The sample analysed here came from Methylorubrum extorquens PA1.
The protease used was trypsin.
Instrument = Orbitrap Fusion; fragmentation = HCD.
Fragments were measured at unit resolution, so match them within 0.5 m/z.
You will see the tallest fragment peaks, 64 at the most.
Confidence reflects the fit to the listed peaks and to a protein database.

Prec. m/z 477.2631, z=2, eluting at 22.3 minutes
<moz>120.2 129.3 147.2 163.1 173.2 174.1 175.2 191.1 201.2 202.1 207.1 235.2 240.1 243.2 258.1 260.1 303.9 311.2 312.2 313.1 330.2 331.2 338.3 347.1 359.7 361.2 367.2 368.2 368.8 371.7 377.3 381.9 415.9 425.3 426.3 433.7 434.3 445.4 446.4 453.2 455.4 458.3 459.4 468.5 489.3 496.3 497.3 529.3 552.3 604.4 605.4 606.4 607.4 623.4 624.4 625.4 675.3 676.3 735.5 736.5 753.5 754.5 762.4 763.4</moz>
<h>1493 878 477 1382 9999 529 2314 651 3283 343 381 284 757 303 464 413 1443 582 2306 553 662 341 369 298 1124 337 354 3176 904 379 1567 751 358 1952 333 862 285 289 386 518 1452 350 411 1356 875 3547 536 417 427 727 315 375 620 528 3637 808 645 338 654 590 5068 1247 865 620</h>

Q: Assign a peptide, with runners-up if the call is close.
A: SLEQALHR
Est. probability: 99%

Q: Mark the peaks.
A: y1 = 175.2, y3 = 425.3, y4 = 496.3, y5 = 624.4, y6 = 753.5, y6²⁺ = 377.3, b2 = 201.2, b3 = 330.2, b4 = 458.3, b5 = 529.3, y5-H2O = 606.4, y5-NH3 = 607.4, y6-H2O = 735.5, b7-NH3 = 762.4, a2 = 173.2, b3-H2O or y2 = 312.2, prec-H2O²⁺ = 468.5, y3 iso1 = 426.3, y4 iso1 = 497.3, y6 iso1 = 754.5

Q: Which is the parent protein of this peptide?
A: ATP-dependent Clp protease ATP-binding subunit ClpA (clpA, A0A1S1P5W2), residues 7 to 14.

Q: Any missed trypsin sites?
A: It has none.